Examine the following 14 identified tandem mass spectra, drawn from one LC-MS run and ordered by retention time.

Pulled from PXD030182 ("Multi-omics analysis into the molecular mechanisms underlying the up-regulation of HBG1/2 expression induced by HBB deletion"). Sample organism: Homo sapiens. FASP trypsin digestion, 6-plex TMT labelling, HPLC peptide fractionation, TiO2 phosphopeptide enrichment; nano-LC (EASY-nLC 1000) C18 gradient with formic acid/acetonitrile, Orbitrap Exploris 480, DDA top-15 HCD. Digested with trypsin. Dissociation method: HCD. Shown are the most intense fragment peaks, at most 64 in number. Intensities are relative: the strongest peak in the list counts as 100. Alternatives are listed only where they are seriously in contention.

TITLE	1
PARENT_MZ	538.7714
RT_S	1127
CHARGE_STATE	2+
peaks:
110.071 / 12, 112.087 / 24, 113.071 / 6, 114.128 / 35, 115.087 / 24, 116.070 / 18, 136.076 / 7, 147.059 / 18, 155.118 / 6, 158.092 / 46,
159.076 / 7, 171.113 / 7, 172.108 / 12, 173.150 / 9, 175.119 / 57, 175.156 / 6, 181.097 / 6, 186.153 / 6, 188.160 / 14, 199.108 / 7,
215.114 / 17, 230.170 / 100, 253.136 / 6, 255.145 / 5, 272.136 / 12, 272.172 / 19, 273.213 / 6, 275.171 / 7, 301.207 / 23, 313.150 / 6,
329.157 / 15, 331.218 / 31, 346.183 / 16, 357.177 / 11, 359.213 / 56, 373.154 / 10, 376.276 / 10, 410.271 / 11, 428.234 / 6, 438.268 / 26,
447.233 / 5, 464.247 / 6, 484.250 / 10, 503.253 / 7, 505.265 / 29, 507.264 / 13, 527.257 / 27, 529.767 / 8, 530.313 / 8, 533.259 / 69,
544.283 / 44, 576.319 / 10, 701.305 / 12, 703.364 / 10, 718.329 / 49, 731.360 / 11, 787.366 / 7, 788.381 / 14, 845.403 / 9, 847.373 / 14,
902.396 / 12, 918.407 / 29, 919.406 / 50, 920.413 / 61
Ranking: {"[+229.1629]-EC[+71.0371]PTGGGR": "probable, 90%"}
Source protein: CCHC-type zinc finger nucleic acid binding protein (CNBP, P62633)
Peaks accounted for:
112.087 → immonium R-NH3
158.092 → y1-NH3
159.076 → internal TG
171.113 → internal PT-CO
175.119 → y1
181.097 → internal PT-H2O
199.108 → internal PT
215.114 → y2-NH3
230.170 → cleaved tag
272.136 → y3-NH3
313.150 → internal PTGG
329.157 → y4-NH3
331.218 → a1
346.183 → y4
359.213 → b1
373.154 → internal C[+71.0371]PT
447.233 → y5
505.265 → a2
527.257 → y6-NH3
529.767 → precursor-H2O^2
533.259 → b2
544.283 → y6
701.305 → y7-NH3
703.364 → a4
718.329 → y7
731.360 → b4
788.381 → b5
845.403 → b6

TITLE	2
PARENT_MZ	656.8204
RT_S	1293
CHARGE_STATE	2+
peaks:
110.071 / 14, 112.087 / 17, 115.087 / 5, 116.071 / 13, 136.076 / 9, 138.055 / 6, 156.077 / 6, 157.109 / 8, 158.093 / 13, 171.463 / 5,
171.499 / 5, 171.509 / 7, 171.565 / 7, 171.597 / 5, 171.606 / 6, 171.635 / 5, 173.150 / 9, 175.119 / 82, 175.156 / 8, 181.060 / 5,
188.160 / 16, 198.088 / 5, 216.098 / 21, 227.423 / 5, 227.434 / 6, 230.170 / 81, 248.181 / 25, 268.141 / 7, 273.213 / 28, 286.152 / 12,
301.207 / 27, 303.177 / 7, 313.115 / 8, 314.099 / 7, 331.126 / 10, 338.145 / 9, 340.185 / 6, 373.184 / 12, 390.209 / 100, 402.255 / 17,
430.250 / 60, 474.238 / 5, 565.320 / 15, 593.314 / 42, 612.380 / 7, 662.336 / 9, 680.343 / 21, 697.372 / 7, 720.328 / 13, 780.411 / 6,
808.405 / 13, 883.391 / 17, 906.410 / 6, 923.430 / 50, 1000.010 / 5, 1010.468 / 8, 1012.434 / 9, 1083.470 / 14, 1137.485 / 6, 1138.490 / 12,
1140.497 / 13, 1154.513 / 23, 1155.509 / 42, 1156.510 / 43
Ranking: {"[TMT6plex]-AEYSQDSQR": "confident, 99%"}
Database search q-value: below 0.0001; Source protein: Kinesin-like protein KIF24 (KIF24, Q5T7B8)
Peaks accounted for:
112.087 → immonium R-NH3
136.076 → immonium Y
157.109 → y1-H2O
158.093 → y1-NH3
175.119 → y1
198.088 → internal SQ-H2O
216.098 → internal SQ
230.170 → cleaved tag
273.213 → a1
286.152 → y2-NH3
301.207 → b1
303.177 → y2
313.115 → internal SQD-H2O
331.126 → internal SQD
373.184 → y3-NH3
390.209 → y3
402.255 → a2
430.250 → b2
565.320 → a3
593.314 → b3
662.336 → b4-H2O
680.343 → b4
720.328 → y6
780.411 → a5
808.405 → b5
883.391 → y7
906.410 → b6-NH3
923.430 → b6
1010.468 → b7
1012.434 → y8

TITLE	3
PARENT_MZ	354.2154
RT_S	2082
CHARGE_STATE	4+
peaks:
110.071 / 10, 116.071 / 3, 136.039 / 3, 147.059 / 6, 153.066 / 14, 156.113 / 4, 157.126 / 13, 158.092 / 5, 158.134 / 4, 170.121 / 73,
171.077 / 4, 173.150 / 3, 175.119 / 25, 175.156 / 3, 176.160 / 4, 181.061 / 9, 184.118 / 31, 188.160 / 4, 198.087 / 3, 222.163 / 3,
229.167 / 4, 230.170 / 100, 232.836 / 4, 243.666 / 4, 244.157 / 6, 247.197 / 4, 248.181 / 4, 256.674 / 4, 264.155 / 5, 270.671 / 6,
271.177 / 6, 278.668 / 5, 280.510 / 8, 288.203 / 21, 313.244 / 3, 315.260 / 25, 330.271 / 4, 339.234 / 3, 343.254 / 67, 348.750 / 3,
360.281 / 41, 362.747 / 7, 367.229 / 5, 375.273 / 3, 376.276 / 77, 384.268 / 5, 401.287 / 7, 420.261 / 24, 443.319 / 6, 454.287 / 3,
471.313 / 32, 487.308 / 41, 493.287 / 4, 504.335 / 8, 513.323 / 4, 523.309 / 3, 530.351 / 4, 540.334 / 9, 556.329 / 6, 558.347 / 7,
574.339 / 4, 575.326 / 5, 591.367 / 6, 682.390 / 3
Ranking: {"[+229.1629]-HK[+229.1629]DC[+71.0371]LLR": "probable, 90%"}
Source protein: DNA ligase 3 (LIG3, P49916)
Peaks accounted for:
110.071 → immonium H
158.092 → y1-NH3
175.119 → y1
184.118 → b1^2
230.170 → cleaved tag
271.177 → y2-NH3
280.510 → b3^3
288.203 → y2
339.234 → a1
362.747 → b2^2
367.229 → b1
401.287 → y3
420.261 → b3^2

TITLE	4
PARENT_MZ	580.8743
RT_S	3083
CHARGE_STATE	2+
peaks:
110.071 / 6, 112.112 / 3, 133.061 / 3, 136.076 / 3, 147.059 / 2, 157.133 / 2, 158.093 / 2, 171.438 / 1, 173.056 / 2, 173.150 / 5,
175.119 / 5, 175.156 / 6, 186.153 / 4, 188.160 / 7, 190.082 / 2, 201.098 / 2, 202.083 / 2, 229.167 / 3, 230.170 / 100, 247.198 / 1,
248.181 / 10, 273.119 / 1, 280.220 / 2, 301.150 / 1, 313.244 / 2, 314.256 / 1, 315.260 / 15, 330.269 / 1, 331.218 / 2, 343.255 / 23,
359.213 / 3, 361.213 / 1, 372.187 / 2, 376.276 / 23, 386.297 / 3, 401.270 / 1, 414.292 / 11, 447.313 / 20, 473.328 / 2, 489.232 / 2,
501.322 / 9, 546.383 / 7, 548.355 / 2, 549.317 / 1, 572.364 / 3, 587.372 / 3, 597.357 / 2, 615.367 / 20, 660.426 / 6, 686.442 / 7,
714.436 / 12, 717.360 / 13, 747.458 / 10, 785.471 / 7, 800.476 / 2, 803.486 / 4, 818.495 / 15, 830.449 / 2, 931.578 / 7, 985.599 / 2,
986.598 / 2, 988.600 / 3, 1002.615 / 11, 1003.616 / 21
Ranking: {"[TMT6plex]-LASNVAK[TMT6plex]": "confident, 99%"}
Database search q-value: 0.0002
Peaks accounted for:
202.083 → internal SN
230.170 → cleaved tag
273.119 → internal ASN
301.150 → internal SNV
315.260 → a1
343.255 → b1
372.187 → internal ASNV
376.276 → y1
386.297 → a2
414.292 → b2
447.313 → y2
473.328 → a3
501.322 → b3
546.383 → y3
572.364 → precursor-NH3^2
587.372 → a4
597.357 → b4-H2O
615.367 → b4
660.426 → y4
686.442 → a5
714.436 → b5
747.458 → y5
785.471 → b6
800.476 → y6-H2O
818.495 → y6

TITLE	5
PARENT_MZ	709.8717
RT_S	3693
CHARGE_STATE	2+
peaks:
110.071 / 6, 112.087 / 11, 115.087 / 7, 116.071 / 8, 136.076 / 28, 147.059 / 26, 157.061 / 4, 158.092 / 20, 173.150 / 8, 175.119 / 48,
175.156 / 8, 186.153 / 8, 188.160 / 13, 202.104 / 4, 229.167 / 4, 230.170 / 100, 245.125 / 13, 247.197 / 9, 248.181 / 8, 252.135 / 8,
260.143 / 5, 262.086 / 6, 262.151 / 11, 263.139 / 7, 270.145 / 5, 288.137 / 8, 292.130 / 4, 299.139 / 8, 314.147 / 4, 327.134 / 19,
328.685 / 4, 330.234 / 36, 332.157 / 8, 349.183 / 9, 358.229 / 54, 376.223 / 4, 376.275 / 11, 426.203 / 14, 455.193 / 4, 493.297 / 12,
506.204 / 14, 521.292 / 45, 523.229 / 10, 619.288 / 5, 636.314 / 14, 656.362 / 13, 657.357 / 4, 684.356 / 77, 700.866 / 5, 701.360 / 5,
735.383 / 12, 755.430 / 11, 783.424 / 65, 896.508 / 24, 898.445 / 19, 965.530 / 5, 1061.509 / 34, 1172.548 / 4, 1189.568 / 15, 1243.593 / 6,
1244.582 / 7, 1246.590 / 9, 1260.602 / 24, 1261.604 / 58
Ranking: {"[+229.1629]-QYYVLC[+71.0371]SSR": "probable, 90%"}
Peaks accounted for:
112.087 → immonium R-NH3
136.076 → immonium Y
158.092 → y1-NH3
175.119 → y1
230.170 → cleaved tag
245.125 → y2-NH3
260.143 → internal LC[+71.0371]-CO
262.086 → internal C[+71.0371]S
262.151 → y2
263.139 → internal YV
288.137 → internal LC[+71.0371]
299.139 → internal YY-CO
327.134 → internal YY
330.234 → a1
332.157 → y3-NH3
349.183 → y3
358.229 → b1
376.223 → internal YVL
426.203 → internal YYV
493.297 → a2
506.204 → y4-NH3
521.292 → b2
523.229 → y4
619.288 → y5-NH3
636.314 → y5
656.362 → a3
684.356 → b3
700.866 → precursor-H2O^2
701.360 → precursor-NH3^2
735.383 → y6
755.430 → a4
783.424 → b4
896.508 → b5
898.445 → y7
1061.509 → y8

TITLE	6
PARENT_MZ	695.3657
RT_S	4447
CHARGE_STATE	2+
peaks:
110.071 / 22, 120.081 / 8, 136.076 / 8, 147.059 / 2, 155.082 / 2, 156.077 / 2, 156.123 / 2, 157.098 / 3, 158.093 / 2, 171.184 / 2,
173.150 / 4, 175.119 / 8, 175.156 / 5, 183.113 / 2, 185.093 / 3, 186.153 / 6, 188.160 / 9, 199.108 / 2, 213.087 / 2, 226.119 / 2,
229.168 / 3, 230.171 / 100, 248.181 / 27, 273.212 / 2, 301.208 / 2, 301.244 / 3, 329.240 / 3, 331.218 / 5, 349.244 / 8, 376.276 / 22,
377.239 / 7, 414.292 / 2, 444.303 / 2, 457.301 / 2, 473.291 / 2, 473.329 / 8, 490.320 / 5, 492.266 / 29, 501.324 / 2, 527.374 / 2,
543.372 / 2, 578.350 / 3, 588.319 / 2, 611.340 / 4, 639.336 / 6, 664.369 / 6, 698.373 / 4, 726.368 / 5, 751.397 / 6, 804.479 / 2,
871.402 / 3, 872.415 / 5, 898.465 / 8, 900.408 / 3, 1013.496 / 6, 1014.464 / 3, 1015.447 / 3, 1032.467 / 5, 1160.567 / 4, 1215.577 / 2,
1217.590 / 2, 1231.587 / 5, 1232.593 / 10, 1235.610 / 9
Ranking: {"[+229.1629]-FDFSC[+71.0371]NK[+229.1629]": "probable, 90%"}
Source protein: Leucine-rich repeat and calponin homology domain-containing protein 1 (LRCH1, Q9Y2L9)
Peaks accounted for:
120.081 → immonium F
230.171 → cleaved tag
349.244 → a1
376.276 → y1
377.239 → b1
473.291 → y2-NH3
490.320 → y2
492.266 → b2
611.340 → a3
639.336 → b3
664.369 → y3
698.373 → a4
726.368 → b4
751.397 → y4
872.415 → a5
898.465 → y5
900.408 → b5
1013.496 → y6
1014.464 → b6

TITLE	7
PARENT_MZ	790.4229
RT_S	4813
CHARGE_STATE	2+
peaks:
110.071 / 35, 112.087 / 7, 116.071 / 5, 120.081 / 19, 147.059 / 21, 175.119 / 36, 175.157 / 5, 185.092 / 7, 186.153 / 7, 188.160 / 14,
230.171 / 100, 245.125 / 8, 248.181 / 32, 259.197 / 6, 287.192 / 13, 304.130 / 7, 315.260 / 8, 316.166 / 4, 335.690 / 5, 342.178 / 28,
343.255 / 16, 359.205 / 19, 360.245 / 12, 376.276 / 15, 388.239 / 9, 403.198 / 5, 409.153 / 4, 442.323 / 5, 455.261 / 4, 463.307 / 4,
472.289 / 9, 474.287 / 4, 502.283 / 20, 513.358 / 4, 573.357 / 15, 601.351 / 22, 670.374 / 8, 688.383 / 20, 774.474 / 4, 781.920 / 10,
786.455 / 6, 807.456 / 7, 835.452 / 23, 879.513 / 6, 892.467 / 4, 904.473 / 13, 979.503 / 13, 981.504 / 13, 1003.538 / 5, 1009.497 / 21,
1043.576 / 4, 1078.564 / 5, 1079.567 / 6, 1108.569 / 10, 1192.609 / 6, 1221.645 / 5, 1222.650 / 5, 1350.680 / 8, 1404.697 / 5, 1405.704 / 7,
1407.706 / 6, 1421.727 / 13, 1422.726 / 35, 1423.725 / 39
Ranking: {"[+229.1629]-GTNVSFC[+71.0371]VLPSR": "probable, 90%"}
Source protein: Synaptojanin-1 (SYNJ1, O43426)
Peaks accounted for:
112.087 → immonium R-NH3
120.081 → immonium F
175.119 → y1
230.171 → cleaved tag
245.125 → y2-NH3
259.197 → a1
287.192 → b1
342.178 → y3-NH3
359.205 → y3
360.245 → a2
388.239 → b2
409.153 → internal SFC[+71.0371]
455.261 → y4-NH3
472.289 → y4
474.287 → a3
502.283 → b3
573.357 → a4
601.351 → b4
670.374 → b5-H2O
688.383 → b5
781.920 → precursor-NH3^2
807.456 → a6
835.452 → b6
892.467 → y7
979.503 → y8
981.504 → a7
1009.497 → b7
1078.564 → y9
1079.567 → y9 13C
1108.569 → b8
1192.609 → y10
1221.645 → b9
1222.650 → b9 13C

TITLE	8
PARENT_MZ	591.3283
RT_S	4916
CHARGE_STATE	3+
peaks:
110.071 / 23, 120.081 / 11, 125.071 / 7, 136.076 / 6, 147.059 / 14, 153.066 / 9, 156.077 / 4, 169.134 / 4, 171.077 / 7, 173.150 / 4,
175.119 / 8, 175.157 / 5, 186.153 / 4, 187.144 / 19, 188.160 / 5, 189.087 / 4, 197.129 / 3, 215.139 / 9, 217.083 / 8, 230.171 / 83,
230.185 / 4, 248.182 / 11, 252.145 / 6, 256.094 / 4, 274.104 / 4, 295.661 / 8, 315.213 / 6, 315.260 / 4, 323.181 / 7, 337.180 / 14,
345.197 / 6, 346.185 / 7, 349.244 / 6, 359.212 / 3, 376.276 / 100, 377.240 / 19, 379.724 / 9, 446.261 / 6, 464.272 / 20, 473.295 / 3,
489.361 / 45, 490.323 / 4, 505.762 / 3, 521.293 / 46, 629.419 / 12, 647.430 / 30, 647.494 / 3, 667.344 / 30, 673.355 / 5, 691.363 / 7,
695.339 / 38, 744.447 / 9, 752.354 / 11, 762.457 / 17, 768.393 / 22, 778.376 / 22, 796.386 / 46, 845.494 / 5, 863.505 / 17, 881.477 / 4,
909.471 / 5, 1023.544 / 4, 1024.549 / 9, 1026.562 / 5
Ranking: {"[+229.1629]-FSGC[+71.0371]TLTDGTLK[+229.1629]": "probable, 90%"}
Source protein: Vacuolar protein sorting-associated protein 53 homolog (VPS53, Q5VIR6)
Peaks accounted for:
120.081 → immonium F
187.144 → internal TL-CO
189.087 → internal TD-CO
197.129 → internal TL-H2O
215.139 → internal TL
217.083 → internal TD
230.171 → cleaved tag
256.094 → internal TDG-H2O
274.104 → internal TDG
315.213 → y4-H2O^2
349.244 → a1
376.276 → y1
377.240 → b1
446.261 → b2-H2O
464.272 → b2
489.361 → y2
521.293 → b3
629.419 → y4-H2O
647.430 → y4
667.344 → a4
695.339 → b4
744.447 → y5-H2O
762.457 → y5
768.393 → a5
778.376 → b5-H2O
796.386 → b5
845.494 → y6-H2O
863.505 → y6
881.477 → a6
909.471 → b6

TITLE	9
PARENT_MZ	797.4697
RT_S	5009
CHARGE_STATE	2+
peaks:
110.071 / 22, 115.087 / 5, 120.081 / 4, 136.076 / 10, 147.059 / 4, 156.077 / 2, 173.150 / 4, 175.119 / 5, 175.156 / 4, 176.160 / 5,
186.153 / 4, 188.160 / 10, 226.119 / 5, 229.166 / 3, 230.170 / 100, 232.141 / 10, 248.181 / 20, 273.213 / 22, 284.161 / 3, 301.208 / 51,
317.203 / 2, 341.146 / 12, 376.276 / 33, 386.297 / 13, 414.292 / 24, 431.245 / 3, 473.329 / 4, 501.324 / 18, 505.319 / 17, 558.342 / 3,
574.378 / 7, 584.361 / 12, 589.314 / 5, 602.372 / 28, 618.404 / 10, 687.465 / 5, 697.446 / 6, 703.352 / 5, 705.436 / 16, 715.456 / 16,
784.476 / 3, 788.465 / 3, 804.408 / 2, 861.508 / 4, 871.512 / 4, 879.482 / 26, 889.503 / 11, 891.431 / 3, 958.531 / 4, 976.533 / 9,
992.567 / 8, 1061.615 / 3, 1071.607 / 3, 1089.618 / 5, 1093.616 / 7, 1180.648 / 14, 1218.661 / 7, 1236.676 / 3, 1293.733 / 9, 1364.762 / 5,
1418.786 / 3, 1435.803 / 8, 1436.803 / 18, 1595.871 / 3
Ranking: {"[+229.1629]-AISTIC[+71.0371]SLEK[+229.1629]": "probable, 90%"}
Source protein: Anaphase-promoting complex subunit 7 (ANAPC7, Q9UJX3)
Peaks accounted for:
230.170 → cleaved tag
273.213 → a1
301.208 → b1
376.276 → y1
386.297 → a2
414.292 → b2
473.329 → a3
501.324 → b3
505.319 → y2
574.378 → a4
584.361 → b4-H2O
602.372 → b4
618.404 → y3
687.465 → a5
697.446 → b5-H2O
705.436 → y4
715.456 → b5
788.465 → precursor-H2O^2
861.508 → a6
879.482 → y5
889.503 → b6
958.531 → b7-H2O
976.533 → b7
992.567 → y6
1071.607 → b8-H2O
1089.618 → b8
1093.616 → y7
1180.648 → y8
1218.661 → b9
1293.733 → y9

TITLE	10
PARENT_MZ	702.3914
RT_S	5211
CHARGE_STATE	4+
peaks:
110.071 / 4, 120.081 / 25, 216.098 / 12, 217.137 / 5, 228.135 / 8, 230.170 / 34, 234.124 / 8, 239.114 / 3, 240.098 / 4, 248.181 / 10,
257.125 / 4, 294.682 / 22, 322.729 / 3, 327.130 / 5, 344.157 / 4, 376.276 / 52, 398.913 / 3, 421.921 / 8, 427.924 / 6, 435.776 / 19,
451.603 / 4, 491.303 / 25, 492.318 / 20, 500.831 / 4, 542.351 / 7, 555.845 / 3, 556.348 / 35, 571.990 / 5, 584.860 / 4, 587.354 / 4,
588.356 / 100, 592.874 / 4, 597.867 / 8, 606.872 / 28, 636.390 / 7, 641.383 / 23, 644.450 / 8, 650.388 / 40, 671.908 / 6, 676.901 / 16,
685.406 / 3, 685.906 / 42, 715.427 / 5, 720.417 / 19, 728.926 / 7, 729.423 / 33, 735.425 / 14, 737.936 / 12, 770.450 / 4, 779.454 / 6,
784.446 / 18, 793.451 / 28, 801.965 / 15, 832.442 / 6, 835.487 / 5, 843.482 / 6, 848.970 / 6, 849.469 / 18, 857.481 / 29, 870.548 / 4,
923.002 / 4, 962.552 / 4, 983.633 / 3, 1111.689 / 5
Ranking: {"[TMT6plex]-GK[TMT6plex]PELQTSASQQMLNFPDK[TMT6plex]": "confident, 99%"}
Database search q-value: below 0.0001; Source protein: Isoform 2 of SWI/SNF complex subunit SMARCC2 (SMARCC2, Q8TAQ2-2)
Peaks accounted for:
120.081 → immonium F
216.098 → internal SQ
228.135 → internal LN
230.170 → cleaved tag
257.125 → internal QQ
294.682 → y3^2
322.729 → b2^2
344.157 → internal SQQ
376.276 → y1
435.776 → b4^2
491.303 → y2
492.318 → b5^2
556.348 → b6^2
588.356 → y3
597.867 → b7-H2O^2
606.872 → b7^2
641.383 → b8-H2O^2
644.450 → b2
650.388 → b8^2
676.901 → b9-H2O^2
685.906 → b9^2
720.417 → b10-H2O^2
729.423 → b10^2
735.425 → y4
784.446 → b11-H2O^2
793.451 → b11^2
832.442 → y5-NH3
848.970 → b12-NH3^2
849.469 → y5
857.481 → b12^2
870.548 → b4
923.002 → b13^2
962.552 → y6
983.633 → b5
1111.689 → b6

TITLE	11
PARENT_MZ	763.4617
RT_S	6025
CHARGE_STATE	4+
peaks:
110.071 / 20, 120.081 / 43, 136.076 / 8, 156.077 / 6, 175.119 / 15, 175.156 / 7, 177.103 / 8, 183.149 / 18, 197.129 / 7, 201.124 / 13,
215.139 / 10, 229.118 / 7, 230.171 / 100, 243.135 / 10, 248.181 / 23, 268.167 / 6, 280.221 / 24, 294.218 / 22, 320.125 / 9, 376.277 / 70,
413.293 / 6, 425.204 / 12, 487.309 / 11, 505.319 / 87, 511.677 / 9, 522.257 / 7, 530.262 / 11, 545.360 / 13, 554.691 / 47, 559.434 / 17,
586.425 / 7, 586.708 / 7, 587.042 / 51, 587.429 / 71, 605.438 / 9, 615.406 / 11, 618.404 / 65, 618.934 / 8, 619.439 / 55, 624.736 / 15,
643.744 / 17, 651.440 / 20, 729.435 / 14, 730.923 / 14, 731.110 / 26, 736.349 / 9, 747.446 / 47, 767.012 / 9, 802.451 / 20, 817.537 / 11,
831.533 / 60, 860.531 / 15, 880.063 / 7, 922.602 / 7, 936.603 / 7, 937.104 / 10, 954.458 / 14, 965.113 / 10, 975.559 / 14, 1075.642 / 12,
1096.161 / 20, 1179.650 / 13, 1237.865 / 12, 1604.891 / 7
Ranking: {"[TMT6plex]-K[TMT6plex]PPVK[TMT6plex]PPTEPIGFDLEIEK[TMT6plex]": "confident, 99%"}
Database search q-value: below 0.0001; Source protein: Targeting protein for Xklp2 (TPX2, Q9ULW0)
Peaks accounted for:
120.081 → immonium F
197.129 → internal PV
201.124 → internal DL-CO
215.139 → internal LE-CO
229.118 → internal DL
230.171 → cleaved tag
243.135 → internal LE
268.167 → internal PIG
294.218 → b1^2
320.125 → internal GFD
376.277 → y1
413.293 → b5^3
425.204 → internal PPTE
487.309 → y2-H2O
505.319 → y2
511.677 → b8^3
522.257 → internal PPTEP
530.262 → internal PIGFD
554.691 → b9^3
559.434 → a1
587.042 → b10^3
587.429 → b1
618.404 → y3
619.439 → b5^2
624.736 → b11^3
643.744 → b12^3
651.440 → internal PPVK[TMT6plex]
729.435 → y4-H2O
731.110 → b14^3
747.446 → y4
767.012 → b8^2
831.533 → b9^2
860.531 → y5
880.063 → b10^2
936.603 → b11^2
937.104 → b11^2 13C
965.113 → b12^2
975.559 → y6
1096.161 → b14^2
1179.650 → y8
1237.865 → b5

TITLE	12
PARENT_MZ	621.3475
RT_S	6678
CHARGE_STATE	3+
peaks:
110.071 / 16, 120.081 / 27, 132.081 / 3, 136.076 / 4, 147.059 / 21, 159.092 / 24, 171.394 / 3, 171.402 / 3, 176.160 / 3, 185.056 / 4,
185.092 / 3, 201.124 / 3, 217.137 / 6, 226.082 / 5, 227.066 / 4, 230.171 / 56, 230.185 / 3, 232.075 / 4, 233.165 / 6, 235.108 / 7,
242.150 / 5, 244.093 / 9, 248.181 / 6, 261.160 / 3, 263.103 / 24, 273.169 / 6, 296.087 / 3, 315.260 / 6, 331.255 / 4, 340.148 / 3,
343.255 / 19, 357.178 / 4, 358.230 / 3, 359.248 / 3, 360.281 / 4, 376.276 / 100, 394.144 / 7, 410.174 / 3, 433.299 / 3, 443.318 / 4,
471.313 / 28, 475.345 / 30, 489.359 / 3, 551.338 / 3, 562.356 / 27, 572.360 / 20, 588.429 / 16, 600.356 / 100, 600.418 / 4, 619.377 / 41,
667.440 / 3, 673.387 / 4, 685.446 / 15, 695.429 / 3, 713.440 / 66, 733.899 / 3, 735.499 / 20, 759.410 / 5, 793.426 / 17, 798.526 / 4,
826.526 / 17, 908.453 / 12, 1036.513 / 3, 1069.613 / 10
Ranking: {"[+229.1629]-LQELLQDC[+71.0371]GWK[+229.1629]": "probable, 90%"}
Source protein: Separin (ESPL1, Q14674)
Peaks accounted for:
159.092 → immonium W
230.171 → cleaved tag
232.075 → internal C[+71.0371]G
242.150 → internal LQ
244.093 → internal QD
273.169 → y2-NH3^2
315.260 → a1
343.255 → b1
357.178 → internal LQD
359.248 → y1-NH3
376.276 → y1
443.318 → a2
471.313 → b2
562.356 → y2
572.360 → a3
600.356 → b3
619.377 → y3
685.446 → a4
695.429 → b4-H2O
713.440 → b4
793.426 → y4
798.526 → a5
826.526 → b5
908.453 → y5
1036.513 → y6
1069.613 → b7

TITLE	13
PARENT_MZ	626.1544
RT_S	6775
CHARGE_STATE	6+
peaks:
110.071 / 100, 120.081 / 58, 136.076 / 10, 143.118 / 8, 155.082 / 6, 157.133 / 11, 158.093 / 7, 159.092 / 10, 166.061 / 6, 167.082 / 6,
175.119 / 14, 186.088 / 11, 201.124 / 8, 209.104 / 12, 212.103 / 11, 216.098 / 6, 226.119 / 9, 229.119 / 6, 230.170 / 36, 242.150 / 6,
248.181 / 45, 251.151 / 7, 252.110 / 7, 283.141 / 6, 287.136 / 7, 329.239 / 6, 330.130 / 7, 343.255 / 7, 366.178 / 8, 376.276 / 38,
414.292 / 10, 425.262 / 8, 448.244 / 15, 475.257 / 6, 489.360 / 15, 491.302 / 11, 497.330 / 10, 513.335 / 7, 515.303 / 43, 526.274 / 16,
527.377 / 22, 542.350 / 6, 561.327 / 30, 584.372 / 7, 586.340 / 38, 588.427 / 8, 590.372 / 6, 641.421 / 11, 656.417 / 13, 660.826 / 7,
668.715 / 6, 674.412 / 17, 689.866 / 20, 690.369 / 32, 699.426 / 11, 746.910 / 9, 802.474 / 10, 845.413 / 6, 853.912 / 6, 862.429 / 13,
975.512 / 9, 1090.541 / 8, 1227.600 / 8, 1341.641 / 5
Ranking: {"[TMT6plex]-M[Oxidation]ALIQM[Oxidation]GSVEEAVQALIDLHNHDLGENHHLR": "probable, 90%"}
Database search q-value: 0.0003; Source protein: Polypyrimidine tract-binding protein 1 (PTBP1, P26599)
Peaks accounted for:
110.071 → immonium H
158.093 → y1-NH3
175.119 → y1
230.170 → cleaved tag
330.130 → internal EEA
366.178 → internal DLH
425.262 → y3
448.244 → b2
497.330 → b3-CH4SO
561.327 → b3
674.412 → b4
802.474 → b5
853.912 → y14^2
862.429 → y7
975.512 → y8
1090.541 → y9
1227.600 → y10
1341.641 → y11

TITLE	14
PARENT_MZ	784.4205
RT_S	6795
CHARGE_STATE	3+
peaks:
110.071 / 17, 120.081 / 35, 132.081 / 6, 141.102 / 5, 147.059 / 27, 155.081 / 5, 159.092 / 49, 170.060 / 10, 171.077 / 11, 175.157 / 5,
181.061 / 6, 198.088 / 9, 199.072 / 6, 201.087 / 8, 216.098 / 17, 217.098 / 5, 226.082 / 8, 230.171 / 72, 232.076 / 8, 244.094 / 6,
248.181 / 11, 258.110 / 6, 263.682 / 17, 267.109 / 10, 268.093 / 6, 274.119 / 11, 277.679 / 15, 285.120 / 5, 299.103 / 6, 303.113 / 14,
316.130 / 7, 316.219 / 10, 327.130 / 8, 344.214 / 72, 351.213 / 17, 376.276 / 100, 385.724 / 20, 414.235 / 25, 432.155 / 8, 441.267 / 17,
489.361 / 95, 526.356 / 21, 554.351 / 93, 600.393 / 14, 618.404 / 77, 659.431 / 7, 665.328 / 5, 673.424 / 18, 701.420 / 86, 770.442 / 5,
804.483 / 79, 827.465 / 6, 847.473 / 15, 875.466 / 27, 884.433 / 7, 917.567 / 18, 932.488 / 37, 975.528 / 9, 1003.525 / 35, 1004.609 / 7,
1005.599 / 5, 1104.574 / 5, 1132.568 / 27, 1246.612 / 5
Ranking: {"[+229.1629]-NPLFC[+71.0371]GAENTSLWELK[+229.1629]": "probable, 90%"}
Source protein: CCAAT/enhancer-binding protein zeta (CEBPZ, Q03701)
Peaks accounted for:
120.081 → immonium F
159.092 → immonium W
198.088 → internal NT-H2O
201.087 → internal AE
216.098 → internal NT
226.082 → internal EN-H2O
230.171 → cleaved tag
232.076 → internal C[+71.0371]G
244.094 → internal EN
258.110 → internal GAE
303.113 → internal C[+71.0371]GA
316.130 → internal WE
316.219 → a1
344.214 → b1
376.276 → y1
432.155 → internal C[+71.0371]GAE
441.267 → b2
489.361 → y2
526.356 → a3
554.351 → b3
600.393 → y3-H2O
618.404 → y3
673.424 → a4
701.420 → b4
804.483 → y4
847.473 → a5
875.466 → b5
917.567 → y5
932.488 → b6
975.528 → a7
1003.525 → b7
1004.609 → y6
1104.574 → a8
1132.568 → b8
1246.612 → b9